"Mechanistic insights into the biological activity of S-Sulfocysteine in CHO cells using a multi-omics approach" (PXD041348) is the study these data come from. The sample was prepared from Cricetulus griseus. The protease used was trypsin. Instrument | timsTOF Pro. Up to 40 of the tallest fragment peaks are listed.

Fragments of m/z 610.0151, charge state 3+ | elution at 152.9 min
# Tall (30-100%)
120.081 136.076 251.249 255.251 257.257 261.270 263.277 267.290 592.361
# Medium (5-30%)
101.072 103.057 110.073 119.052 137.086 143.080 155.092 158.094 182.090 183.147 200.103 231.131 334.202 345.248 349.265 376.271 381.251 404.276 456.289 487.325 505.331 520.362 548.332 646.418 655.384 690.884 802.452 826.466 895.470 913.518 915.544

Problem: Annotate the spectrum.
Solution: 101.072 Q immonium; 120.081 F immonium; 136.076 Y immonium; 158.094 y1-NH3; 404.276 b1; 456.289 y4; 487.325 b2-H2O; 505.331 b2; 592.361 b3; 655.384 y6; 802.452 y7; 826.466 b5; 895.470 b6-H2O; 915.544 y8

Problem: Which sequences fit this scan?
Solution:
1. (tmtpro)-VTSYASLFAQALPR [high]

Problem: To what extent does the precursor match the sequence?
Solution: The expected m/z is 610.0145, making the error +1.1 ppm.

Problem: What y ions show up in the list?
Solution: y4, y6, y7 and y8.

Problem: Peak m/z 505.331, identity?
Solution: Assignment for m/z 505.331: b2, i.e. the first 2 residues (VT), charge 1+.

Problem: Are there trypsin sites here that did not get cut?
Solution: None were missed.